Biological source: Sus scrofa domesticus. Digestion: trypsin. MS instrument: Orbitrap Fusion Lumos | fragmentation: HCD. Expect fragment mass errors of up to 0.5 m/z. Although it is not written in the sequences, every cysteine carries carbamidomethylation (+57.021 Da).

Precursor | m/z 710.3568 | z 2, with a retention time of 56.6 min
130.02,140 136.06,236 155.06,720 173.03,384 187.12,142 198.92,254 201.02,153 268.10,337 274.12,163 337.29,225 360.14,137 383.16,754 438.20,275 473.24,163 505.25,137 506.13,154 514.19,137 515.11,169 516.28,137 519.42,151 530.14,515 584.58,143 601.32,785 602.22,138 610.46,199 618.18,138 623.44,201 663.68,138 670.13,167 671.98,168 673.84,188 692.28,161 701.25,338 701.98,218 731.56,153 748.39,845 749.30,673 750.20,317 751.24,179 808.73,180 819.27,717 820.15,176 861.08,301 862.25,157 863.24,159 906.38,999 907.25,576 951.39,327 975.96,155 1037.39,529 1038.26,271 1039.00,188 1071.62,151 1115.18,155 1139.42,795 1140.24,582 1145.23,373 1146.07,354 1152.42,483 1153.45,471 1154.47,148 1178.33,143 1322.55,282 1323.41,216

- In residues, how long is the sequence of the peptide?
  Residues: 14.

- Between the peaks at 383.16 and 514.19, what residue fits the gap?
  The match is methionine (M): gap 131.03, residue mass 131.04.

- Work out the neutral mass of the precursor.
  With 1.00728 as the proton mass, (m/z − 1.00728) × 2 = 1418.699 Da.

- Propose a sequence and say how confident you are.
  PGIDMSAFAGLGQR [99%]

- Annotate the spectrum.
  155.06 b2, 268.10 b3, 360.14 y3, 383.16 b4, 473.24 y4, 514.19 b5, 519.42 y10++, 530.14 y5, 601.32 y6 or b6, 701.25 precursor-H2O++, 748.39 y7, 819.27 y8 or b8, 906.38 y9, 907.25 y9 isotope, 1037.39 y10, 1038.26 y10 isotope, 1152.42 y11, 1322.55 y13, 1323.41 y13 isotope

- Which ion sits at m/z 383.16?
  That's b4 at m/z 383.16, in other words the first 4 residues (PGID), charge 1+.

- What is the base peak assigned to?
  The peak at m/z 906.38 is y9: the last 9 residues (SAFAGLGQR), charge 1+.

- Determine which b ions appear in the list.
  b2, b3, b4 and b5.

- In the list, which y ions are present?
  y3, y4, y5, y7, y9, y10, y11 and y13.